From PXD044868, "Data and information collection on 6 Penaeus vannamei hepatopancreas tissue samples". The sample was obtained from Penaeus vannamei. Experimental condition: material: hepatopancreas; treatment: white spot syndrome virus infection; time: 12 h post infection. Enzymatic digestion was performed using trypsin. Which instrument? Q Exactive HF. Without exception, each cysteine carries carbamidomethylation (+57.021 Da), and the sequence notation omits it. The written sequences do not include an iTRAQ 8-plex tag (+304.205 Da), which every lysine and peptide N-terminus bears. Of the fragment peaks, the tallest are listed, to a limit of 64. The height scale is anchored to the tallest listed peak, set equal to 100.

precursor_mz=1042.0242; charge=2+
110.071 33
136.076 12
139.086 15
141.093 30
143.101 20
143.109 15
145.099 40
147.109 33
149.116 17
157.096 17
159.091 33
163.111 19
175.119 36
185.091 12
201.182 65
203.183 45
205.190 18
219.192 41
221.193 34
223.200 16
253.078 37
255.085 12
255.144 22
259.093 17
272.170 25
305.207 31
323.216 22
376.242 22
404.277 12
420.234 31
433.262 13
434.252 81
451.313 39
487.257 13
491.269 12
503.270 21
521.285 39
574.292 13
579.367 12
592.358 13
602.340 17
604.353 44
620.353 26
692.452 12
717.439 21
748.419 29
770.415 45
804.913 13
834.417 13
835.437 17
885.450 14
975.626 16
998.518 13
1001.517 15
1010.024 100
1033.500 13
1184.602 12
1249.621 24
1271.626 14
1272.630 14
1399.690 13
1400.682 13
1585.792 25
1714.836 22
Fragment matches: 175.119 y1 | 272.170 y2 | 487.257 y4 | 574.292 y5 | 834.417 y7 | 434.252 b1 | 521.285 b2 | 620.353 b3 | 748.419 b4 | 835.437 b5 | 1249.621 b8 | 255.144 y2-NH3 | 770.415 y7-CH4SO | 998.518 y9-CH4SO | 1184.602 y10-CH4SO | 1271.626 y11-CH4SO | 1399.690 y12-CH4SO | 1585.792 y14-CH4SO | 503.270 b2-H2O | 602.340 b3-H2O | 592.358 a3 | 1010.024 prec-CH4SO^2 | 1033.500 prec-NH3^2 | 159.091 Imm-W | 1272.630 y11-CH4SO M+1 | 1400.682 y12-CH4SO M+1
Plausible peptides:
  ESVQSWLDLM[Oxidation]SSQPR | 0.99
Chemical formula: C82[13C]7H143N24[15N]O30S
Bond coverage: 10 of 14
From protein: BOS complex subunit NCLN (C7M84_007747, A0A423UAK7)
Location: 309-323
Neutral mass: 2082.034 Da
Residues the ladder does not order: W6-D8, L9-M10, S12-Q13